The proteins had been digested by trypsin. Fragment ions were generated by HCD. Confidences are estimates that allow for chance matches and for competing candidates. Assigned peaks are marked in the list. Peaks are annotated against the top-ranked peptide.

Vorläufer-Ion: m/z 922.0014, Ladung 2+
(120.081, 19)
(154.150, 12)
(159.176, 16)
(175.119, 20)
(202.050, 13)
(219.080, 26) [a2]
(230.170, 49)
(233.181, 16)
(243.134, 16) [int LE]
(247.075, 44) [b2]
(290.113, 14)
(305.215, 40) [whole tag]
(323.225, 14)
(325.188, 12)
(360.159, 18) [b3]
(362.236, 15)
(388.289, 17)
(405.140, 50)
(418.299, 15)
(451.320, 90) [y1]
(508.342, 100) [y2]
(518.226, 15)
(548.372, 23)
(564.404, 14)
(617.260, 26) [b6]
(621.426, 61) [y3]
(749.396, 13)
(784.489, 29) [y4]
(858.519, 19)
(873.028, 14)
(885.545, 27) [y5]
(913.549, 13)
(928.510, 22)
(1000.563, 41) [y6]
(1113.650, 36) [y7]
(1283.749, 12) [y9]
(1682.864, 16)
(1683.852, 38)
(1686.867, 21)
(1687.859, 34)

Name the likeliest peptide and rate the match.
DMLEAGILDTYLGK(+304.21)
Conf.: 99%
Alternatives: -

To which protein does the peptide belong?
T-complex protein 1 subunit theta (CCT8, P50990, Homo sapiens), residues 491 to 504.